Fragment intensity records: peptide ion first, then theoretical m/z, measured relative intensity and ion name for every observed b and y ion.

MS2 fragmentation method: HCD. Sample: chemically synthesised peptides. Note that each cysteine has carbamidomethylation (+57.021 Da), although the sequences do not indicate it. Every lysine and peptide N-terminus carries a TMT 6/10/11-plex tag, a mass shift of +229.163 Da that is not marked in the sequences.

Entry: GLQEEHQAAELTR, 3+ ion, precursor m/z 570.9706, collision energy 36
175.119	23	y(1)
276.167	6	y(2)
287.192	6	b(1)
389.251	20	y(3)
400.276	21	b(2)
462.243	41	b(6)++
463.246	16	y(8)++
518.293	12	y(4)
526.272	35	b(7)++
527.767	2	y(9)++
528.334	34	b(3)
561.791	16	b(8)++
589.330	39	y(5)
597.309	10	b(9)++
657.377	64	b(4)
660.367	95	y(6)
661.831	9	b(10)++
718.373	2	b(11)++
786.419	100	b(5)
788.426	72	y(7)
923.478	12	b(6)
925.485	15	y(8)
1054.528	3	y(9)
1183.570	3	y(10)

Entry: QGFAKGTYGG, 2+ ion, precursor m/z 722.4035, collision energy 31
296.124	4	y(3)
358.229	58	b(1)
415.250	15	b(2)
495.810	36	b(5)++
524.321	16	b(6)++
562.319	27	b(3)
574.845	70	b(7)++
633.356	26	b(4)
656.377	74	b(8)++
684.887	35	b(9)++
811.451	31	y(6)
882.488	34	y(7)
1029.557	15	y(8)
1086.578	100	y(9)
1148.683	4	b(7)

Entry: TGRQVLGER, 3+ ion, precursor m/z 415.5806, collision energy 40
175.119	100	y(1)
272.674	18	b(3)++
331.218	9	b(1)
336.703	11	b(4)++
361.183	32	y(3)
386.237	8	b(5)++
388.239	10	b(2)
471.290	7	b(7)++
474.267	35	y(4)
535.811	4	b(8)++
544.340	14	b(3)
573.336	15	y(5)
701.394	12	y(6)

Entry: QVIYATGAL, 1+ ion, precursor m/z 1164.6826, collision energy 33
358.229	67	b(1)
361.208	2	y(4)
457.297	100	b(2)
570.381	99	b(3)
733.445	62	b(4)
804.482	42	b(5)
905.529	17	b(6)
962.551	12	b(7)
1033.588	11	b(8)

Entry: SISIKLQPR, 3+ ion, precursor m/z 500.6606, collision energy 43
175.119	20	y(1)
272.172	26	y(2)
317.202	24	b(1)
400.230	7	y(3)
430.286	17	b(2)
435.790	2	y(5)++
492.332	5	y(6)++
494.334	100	b(5)++
513.314	11	y(4)
517.318	32	b(3)
535.848	14	y(7)++
550.876	30	b(6)++
592.390	11	y(8)++
614.905	21	b(7)++
630.402	12	b(4)
663.431	10	b(8)++
870.572	3	y(5)
983.656	2	y(6)
1070.688	5	y(7)